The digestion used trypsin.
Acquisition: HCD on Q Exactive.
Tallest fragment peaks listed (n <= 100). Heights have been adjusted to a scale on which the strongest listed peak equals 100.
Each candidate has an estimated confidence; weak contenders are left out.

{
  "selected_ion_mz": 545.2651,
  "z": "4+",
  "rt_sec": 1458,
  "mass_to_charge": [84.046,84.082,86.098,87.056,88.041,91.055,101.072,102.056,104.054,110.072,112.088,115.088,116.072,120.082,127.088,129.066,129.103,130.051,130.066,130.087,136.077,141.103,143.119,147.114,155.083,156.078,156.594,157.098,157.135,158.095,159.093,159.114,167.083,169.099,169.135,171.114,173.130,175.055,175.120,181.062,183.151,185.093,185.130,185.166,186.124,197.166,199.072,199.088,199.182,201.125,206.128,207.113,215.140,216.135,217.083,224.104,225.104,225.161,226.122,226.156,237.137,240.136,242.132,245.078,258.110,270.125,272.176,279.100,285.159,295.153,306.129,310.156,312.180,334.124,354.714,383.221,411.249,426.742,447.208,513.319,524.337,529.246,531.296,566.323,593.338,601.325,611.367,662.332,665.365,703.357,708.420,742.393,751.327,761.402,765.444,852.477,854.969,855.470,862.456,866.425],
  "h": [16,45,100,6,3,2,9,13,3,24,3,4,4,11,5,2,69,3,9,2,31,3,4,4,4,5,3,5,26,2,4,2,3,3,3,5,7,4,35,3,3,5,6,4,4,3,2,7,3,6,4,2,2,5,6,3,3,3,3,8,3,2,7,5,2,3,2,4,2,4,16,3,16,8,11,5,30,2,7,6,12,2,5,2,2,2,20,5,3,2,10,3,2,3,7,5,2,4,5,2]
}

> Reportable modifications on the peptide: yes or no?
Yes, this peptide has oxidation on M1.

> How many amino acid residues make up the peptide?
The peptide has 18 residues.

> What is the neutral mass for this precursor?
M = (m/z − 1.00728) × 4 = 2177.031 Da.

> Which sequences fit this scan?
M[Oxidation]WISKQEYDESGPSIVHR - high / MW[Oxidation]ISKQEYDESGPSIVHR - very low
Localization is not certain.

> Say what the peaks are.
immonium L/I = 86.098, immonium K-NH3 = 84.082, y1+ = 175.120, immonium Y = 136.077, y3+ = 411.249, immonium H = 110.072, y5+ = 611.367, y2+ = 312.180, a2+ = 306.129, immonium E-H2O = 84.046, immonium E = 102.056, y4+ = 524.337, y6++ = 354.714, y6+ = 708.420, immonium Q = 101.072, b2+ = 334.124, int. IS-CO = 173.130, b3+ = 447.208, y7+ = 765.444, int. IS = 201.125, int. ES = 217.083, y8+ = 852.477, y7++ = 383.221, b5+ = 662.332, int. DE = 245.078, int. PS-CO = 157.098, int. GP-CO = 127.088, int. PS = 185.093, int. SK = 216.135, int. GP = 155.083, immonium W = 159.093, y2-NH3+ = 295.153, int. YD = 279.100, y3++ = 206.128, b2-CH4SO+ = 270.125, int. PS-H2O = 167.083, immonium M = 104.054, immonium D = 88.041, y2++ = 156.594, int. VH = 237.137, immonium R-NH3 = 112.088, int. ES-H2O = 199.072, y1-NH3+ = 158.095, int. QE = 258.110, y8++ = 426.742, y15++ = 866.425

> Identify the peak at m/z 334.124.
The ion at m/z 334.124 is b2+, corresponding to the first 2 residues (MW), charge 1+.